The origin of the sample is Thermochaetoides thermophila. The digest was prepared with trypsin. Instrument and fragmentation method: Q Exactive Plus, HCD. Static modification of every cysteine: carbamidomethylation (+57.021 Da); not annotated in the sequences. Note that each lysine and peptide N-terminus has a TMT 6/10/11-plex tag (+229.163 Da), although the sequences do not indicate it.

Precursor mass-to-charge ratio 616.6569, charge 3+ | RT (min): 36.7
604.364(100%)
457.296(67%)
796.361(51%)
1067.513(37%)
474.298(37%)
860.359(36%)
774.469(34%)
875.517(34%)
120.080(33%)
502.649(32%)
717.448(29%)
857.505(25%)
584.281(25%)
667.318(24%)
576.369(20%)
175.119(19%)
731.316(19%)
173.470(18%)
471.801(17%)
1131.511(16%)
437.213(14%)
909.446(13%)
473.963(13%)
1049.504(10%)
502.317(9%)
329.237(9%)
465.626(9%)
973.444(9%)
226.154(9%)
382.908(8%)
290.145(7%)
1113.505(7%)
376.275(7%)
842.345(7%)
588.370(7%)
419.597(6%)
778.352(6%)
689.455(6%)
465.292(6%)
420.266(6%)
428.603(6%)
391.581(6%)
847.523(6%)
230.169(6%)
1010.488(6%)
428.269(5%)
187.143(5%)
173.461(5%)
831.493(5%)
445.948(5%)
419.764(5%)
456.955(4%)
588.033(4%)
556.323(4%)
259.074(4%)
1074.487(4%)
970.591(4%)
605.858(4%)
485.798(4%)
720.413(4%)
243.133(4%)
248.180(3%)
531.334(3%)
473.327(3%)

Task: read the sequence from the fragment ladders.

The 3+ precursor ion, m/z 616.6569, has neutral mass 1846.949 Da.

Stepping through the y ions from the C-terminus, beginning from water plus a proton (19.018):
y1 175.119: +156.101 = R
y2 290.145: +115.026 = D
y3 437.213: +147.068 = F
y4 584.281: +147.068 = F
y5 731.316: +147.035 = M(+15.99)
y6 860.359: +129.043 = E
y7 973.444: +113.085 = L/I
y8 1074.487: +101.043 = T
y9 1131.511: +57.024 = G
How far from the last y ion to MH+? 716.45 = an open gap

b ladder as read from the N-terminus, with a proton (1.007) as the base:
b1 329.237: +328.230 = V with the terminal +229.16
b2 457.296: +128.059 = Q
b3 604.364: +147.068 = F
b4 717.448: +113.084 = L/I
b5 774.469: +57.021 = G
b6 875.517: +101.048 = T

The match is VQFIGTIEM(+15.99)FFDR (calculated mass 1846.949 Da). These steps cannot tell L from I.

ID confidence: firm, 99%
Fragment annotation: immonium F (120.080) | y1 (175.119) | tag ion (230.169) | internal IE (243.133) | y2 (290.145) | b1 (329.237) | y3 (437.213) | b2 (457.296) | a3 (576.369) | y4 (584.281) | b3 (604.364) | y5-CH4SO (667.318) | a4 (689.455) | b4 (717.448) | y5 (731.316) | b5 (774.469) | y6-CH4SO (796.361) | y6-H2O (842.345) | a6 (847.523) | b6-H2O (857.505) | y6 (860.359) | b6 (875.517) | y7-CH4SO (909.446) | b7-H2O (970.591) | y7 (973.444) | y8-CH4SO (1010.488) | y9-CH4SO (1067.513) | y8 (1074.487) | y9-H2O (1113.505) | y9 (1131.511)